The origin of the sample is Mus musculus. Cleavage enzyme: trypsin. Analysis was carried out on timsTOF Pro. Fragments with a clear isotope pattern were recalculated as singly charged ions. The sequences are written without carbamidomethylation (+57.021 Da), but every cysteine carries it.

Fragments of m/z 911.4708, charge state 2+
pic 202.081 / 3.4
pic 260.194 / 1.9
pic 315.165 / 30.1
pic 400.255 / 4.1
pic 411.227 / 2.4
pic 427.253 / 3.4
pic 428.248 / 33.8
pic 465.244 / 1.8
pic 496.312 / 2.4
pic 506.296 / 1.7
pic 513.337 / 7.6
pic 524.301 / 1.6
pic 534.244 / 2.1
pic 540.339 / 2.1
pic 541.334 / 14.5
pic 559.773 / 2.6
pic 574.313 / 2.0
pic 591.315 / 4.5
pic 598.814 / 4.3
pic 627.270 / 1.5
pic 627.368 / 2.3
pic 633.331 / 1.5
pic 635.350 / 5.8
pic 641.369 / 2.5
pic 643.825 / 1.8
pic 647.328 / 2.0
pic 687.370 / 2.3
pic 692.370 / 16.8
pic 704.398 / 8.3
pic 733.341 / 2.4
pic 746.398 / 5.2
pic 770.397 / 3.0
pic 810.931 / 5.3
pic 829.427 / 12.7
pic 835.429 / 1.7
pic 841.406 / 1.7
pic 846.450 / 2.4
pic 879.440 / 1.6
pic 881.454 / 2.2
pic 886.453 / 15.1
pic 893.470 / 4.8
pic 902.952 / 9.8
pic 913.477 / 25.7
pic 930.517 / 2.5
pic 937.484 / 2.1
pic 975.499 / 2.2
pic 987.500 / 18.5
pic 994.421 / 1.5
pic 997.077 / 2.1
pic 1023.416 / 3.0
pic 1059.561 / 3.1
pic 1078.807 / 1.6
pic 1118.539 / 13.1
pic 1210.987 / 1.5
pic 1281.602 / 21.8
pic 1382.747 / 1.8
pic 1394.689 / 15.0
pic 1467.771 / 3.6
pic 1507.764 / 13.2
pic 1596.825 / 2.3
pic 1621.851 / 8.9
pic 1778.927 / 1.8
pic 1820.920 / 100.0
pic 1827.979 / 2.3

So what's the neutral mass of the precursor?
1820.927 Da. Working: subtract the proton mass 1.00728 from the m/z, then multiply by 2.

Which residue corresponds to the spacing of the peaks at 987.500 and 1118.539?
Peak-to-peak difference 131.039; matches methionine (M), residue mass 131.040.

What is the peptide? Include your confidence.
SNILIYMTGHGGNGFLK (99%)

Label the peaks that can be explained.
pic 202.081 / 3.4 [b2]
pic 260.194 / 1.9 [y2]
pic 315.165 / 30.1 [b3]
pic 400.255 / 4.1 [a4]
pic 411.227 / 2.4 [b4-NH3]
pic 427.253 / 3.4 [?]
pic 428.248 / 33.8 [b4]
pic 465.244 / 1.8 [?]
pic 496.312 / 2.4 [?]
pic 506.296 / 1.7 [?]
pic 513.337 / 7.6 [a5]
pic 524.301 / 1.6 [b5-NH3]
pic 534.244 / 2.1 [?]
pic 540.339 / 2.1 [?]
pic 541.334 / 14.5 [b5]
pic 559.773 / 2.6 [y11++]
pic 574.313 / 2.0 [?]
pic 591.315 / 4.5 [?]
pic 598.814 / 4.3 [?]
pic 627.270 / 1.5 [?]
pic 627.368 / 2.3 [?]
pic 633.331 / 1.5 [?]
pic 635.350 / 5.8 [y6]
pic 641.369 / 2.5 [?]
pic 643.825 / 1.8 [?]
pic 647.328 / 2.0 [?]
pic 687.370 / 2.3 [b6-NH3]
pic 692.370 / 16.8 [y7]
pic 704.398 / 8.3 [b6]
pic 733.341 / 2.4 [?]
pic 746.398 / 5.2 [?]
pic 770.397 / 3.0 [?]
pic 810.931 / 5.3 [y15++]
pic 829.427 / 12.7 [y8]
pic 835.429 / 1.7 [b7]
pic 841.406 / 1.7 [?]
pic 846.450 / 2.4 [?]
pic 879.440 / 1.6 [?]
pic 881.454 / 2.2 [?]
pic 886.453 / 15.1 [y9]
pic 893.470 / 4.8 [?]
pic 902.952 / 9.8 [parent-NH3++]
pic 913.477 / 25.7 [?]
pic 930.517 / 2.5 [?]
pic 937.484 / 2.1 [?]
pic 975.499 / 2.2 [b9-H2O]
pic 987.500 / 18.5 [y10]
pic 994.421 / 1.5 [?]
pic 997.077 / 2.1 [?]
pic 1023.416 / 3.0 [?]
pic 1059.561 / 3.1 [?]
pic 1078.807 / 1.6 [?]
pic 1118.539 / 13.1 [y11]
pic 1210.987 / 1.5 [?]
pic 1281.602 / 21.8 [y12]
pic 1382.747 / 1.8 [?]
pic 1394.689 / 15.0 [y13]
pic 1467.771 / 3.6 [?]
pic 1507.764 / 13.2 [y14]
pic 1596.825 / 2.3 [?]
pic 1621.851 / 8.9 [?]
pic 1778.927 / 1.8 [?]
pic 1820.920 / 100.0 [?]
pic 1827.979 / 2.3 [?]

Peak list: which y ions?
y2, y6, y7, y8, y9, y10, y11, y12, y13, y14 and y15.

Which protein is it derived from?
GPI-anchor transamidase (Pigk, Q9CXY9), residues 155 to 171.

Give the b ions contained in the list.
b2, b3, b4, b5, b6 and b7.